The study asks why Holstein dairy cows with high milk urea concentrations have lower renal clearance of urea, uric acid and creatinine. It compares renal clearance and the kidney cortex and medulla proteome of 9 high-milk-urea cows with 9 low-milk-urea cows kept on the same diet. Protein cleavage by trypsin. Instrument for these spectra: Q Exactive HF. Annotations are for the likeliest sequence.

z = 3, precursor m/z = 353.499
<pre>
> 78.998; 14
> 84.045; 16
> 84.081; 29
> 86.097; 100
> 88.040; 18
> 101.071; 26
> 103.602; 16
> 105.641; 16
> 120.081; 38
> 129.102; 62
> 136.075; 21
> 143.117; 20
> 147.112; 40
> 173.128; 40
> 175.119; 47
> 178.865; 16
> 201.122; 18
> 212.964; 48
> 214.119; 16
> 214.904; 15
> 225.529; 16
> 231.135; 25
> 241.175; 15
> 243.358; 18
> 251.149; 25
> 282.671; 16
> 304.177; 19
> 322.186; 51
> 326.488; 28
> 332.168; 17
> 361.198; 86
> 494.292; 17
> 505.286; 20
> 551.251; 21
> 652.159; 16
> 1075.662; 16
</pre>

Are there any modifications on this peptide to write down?
Yes. Modification entry: oxidation on M4.

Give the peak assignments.
ion	m/z
imm D	88.040
imm F	120.081
y1+	175.119
b2+	304.177
y2+	322.186
precursor-CH4SO+++	332.168
b3+	361.198
y4+	551.251

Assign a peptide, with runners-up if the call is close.
RFGM(ox)DNFR
Certainty: 0.98
Other possibilities: none close

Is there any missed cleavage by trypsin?
Missed sites: 1, after R1.

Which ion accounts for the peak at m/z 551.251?
Ion y4+ is the peak at m/z 551.251: the last 4 residues (DNFR), charge 1+.

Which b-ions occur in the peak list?
b2 and b3.